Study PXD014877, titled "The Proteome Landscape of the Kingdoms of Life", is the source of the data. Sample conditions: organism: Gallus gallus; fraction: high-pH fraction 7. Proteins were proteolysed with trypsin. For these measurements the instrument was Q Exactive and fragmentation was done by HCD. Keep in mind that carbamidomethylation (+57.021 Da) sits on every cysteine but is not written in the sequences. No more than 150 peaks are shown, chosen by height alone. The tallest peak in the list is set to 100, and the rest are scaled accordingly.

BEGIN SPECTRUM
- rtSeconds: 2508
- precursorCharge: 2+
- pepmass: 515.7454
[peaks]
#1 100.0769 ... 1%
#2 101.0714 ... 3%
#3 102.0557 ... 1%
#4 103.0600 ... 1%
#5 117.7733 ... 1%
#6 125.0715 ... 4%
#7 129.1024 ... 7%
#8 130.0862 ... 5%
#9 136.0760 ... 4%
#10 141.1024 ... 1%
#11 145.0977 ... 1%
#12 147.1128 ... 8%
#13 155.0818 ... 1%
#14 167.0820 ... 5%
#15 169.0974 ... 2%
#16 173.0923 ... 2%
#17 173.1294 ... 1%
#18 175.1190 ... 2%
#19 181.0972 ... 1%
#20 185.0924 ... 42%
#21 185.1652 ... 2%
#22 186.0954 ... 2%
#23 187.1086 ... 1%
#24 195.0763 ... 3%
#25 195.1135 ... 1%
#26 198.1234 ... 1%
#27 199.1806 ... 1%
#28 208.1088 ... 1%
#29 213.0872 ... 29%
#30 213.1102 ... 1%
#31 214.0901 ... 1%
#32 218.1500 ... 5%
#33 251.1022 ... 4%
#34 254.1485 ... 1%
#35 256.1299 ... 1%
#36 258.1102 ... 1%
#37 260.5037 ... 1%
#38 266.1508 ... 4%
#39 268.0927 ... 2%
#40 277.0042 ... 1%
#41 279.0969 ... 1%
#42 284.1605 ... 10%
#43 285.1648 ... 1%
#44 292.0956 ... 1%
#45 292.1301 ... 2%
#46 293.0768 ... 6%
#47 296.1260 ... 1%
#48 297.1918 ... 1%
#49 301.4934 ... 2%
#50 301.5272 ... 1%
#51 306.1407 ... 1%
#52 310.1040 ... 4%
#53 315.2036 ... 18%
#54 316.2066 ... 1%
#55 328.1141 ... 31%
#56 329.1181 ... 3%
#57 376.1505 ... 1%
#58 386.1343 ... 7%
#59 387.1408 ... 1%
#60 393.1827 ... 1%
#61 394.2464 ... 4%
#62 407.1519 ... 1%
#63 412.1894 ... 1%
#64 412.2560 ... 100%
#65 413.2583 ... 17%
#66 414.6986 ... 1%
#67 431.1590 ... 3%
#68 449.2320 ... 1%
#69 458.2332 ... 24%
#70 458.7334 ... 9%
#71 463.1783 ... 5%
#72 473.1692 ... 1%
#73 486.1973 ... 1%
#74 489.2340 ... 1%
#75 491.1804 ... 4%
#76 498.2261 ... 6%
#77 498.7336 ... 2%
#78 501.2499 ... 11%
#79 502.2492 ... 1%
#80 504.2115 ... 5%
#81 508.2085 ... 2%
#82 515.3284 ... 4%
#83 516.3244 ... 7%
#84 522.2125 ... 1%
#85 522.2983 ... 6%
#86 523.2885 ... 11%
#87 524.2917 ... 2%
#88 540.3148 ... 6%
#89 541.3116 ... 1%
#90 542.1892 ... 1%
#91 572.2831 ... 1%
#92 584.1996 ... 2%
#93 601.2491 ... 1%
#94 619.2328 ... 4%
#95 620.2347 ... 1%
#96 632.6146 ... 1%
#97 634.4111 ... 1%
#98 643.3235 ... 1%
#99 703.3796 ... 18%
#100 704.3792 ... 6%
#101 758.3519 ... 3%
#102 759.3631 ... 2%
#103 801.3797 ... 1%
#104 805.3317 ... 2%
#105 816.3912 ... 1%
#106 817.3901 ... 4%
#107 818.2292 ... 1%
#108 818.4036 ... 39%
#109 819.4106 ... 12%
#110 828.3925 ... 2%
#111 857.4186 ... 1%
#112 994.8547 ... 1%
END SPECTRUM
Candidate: DPDYQPPAK [0.99]
Intensity explained: 76%
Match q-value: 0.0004
Marked peaks:
  101.0714 immonium Q
  129.1024 y1-H2O
  130.0862 y1-NH3
  136.0760 immonium Y
  141.1024 int PA-CO
  147.1128 y1
  169.0974 int PA
  185.0924 a2
  186.0954 a2 13C
  195.0763 b2-H2O
  195.1135 int PP
  213.0872 b2
  214.0901 b2 13C
  218.1500 y2
  251.1022 int DY-CO
  266.1508 int PPA
  279.0969 int DY
  292.1301 int YQ
  297.1918 y3-H2O
  310.1040 b3-H2O
  315.2036 y3
  316.2066 y3 13C
  328.1141 b3
  329.1181 b3 13C
  376.1505 int PDY
  394.2464 y4-H2O
  412.2560 y4
  413.2583 y4 13C
  449.2320 y8-H2O 2+
  458.2332 y8 2+
  458.7334 y8 2+ 13C
  473.1692 b4-H2O
  491.1804 b4
  504.2115 int PDYQ
  523.2885 y5-NH3
  524.2917 y5-NH3 13C
  540.3148 y5
  619.2328 b5
  620.2347 b5 13C
  703.3796 y6
  704.3792 y6 13C
  801.3797 y7-NH3
  818.4036 y7
  819.4106 y7 13C